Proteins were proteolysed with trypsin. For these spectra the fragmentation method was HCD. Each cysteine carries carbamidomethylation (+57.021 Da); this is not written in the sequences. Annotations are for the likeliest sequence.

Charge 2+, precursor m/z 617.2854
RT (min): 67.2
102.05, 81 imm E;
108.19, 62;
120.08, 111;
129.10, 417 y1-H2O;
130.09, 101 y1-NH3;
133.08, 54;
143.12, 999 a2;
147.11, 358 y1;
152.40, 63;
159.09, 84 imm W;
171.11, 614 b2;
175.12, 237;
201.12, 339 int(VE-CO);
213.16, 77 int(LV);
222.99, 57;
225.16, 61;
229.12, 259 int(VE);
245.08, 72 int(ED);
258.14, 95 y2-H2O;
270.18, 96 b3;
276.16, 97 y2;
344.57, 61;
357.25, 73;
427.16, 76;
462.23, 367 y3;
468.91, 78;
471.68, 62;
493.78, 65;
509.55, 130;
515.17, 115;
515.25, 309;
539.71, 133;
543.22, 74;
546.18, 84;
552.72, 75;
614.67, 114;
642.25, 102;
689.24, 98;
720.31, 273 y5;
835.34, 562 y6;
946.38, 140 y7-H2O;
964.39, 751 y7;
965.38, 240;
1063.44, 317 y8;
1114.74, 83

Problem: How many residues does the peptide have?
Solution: 10 residues long.

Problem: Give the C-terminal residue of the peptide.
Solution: K (lysine).

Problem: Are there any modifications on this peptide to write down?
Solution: Modifications to report: none.

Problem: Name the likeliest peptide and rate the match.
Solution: GLVEDEEWEK (high, 99%)

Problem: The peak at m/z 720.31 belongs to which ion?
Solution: The peak at m/z 720.31 is the ion y5, which here means the last 5 residues (EEWEK), charge 1+.

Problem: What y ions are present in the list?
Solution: y1, y2, y3, y5, y6, y7 and y8.

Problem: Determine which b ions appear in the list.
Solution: b2 and b3.